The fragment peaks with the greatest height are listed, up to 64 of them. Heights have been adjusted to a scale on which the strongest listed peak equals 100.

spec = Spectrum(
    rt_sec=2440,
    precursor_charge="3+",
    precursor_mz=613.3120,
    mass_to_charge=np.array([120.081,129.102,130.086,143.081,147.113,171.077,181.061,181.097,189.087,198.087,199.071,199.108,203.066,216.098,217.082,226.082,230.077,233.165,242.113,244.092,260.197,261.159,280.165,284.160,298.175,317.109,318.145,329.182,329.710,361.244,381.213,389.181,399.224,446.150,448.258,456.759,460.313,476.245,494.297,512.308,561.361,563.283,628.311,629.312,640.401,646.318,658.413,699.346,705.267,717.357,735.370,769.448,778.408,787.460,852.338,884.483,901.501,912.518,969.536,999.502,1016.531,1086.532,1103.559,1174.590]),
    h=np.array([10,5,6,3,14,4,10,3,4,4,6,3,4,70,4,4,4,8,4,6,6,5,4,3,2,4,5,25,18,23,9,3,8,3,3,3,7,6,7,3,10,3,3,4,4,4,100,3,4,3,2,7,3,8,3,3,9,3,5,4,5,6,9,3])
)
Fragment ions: 147.113: y1 +K, 260.197: y2 +I, 361.244: y3 +T, 460.313: y4 +V, 561.361: y5 +T, 658.413: y6 +P, 329.710: y6 2+, 787.460: y7 +Q(+0.98), 901.501: y8 +N, 1016.531: y9 +D, 1103.559: y10 +S, 1174.590: y11 +A, 216.098: b2 +SQ, 329.182: b3 +I, 563.283: b5 +FS, 735.370: b7 +TA, 129.102: y1-H2O, 130.086: y1-NH3, 640.401: y6-H2O, 769.448: y7-H2O, 999.502: y9-NH3, 1086.532: y10-NH3, 198.087: b2-H2O, 199.071: b2-NH3, 646.318: b6-H2O, 717.357: b7-H2O, 171.077: int. ST-H2O, 181.097: int. PT-H2O, 189.087: int. ST, 199.108: int. PT, 203.066: int. SD, 230.077: int. DN, 233.165: int. IF-CO, 244.092: int. NQ(+0.98), 261.159: int. IF, 280.165: int. PTV-H2O, 298.175: int. PTV, 317.109: int. SDN, 399.224: int. PTVT, 446.150: int. SDNQ(+0.98), 512.308: int. PTVTI, 120.081: immonium F
Putative peptide: SQIFSTASDNQ(+0.98)PTVTIK, strong, 90%; else SQIFSTASDN(+0.98)QPTVTIK, very weak, 5%
Localization is not certain.
PTMs: deamidation on Q11
Molecular formula: C79H128N20O30
Calculated mass: 1836.9105 Da
Bond coverage: 14 of 16
Source protein: Endoplasmic reticulum chaperone BiP (HSPA5, P11021)
Taxon: Homo sapiens
Observed mass: 1836.914 Da
Residues whose order the peaks leave open: S1-Q2, F4-S5

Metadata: Sample: Homo sapiens. The proteins underwent trypsin digestion. Fragmentation: HCD.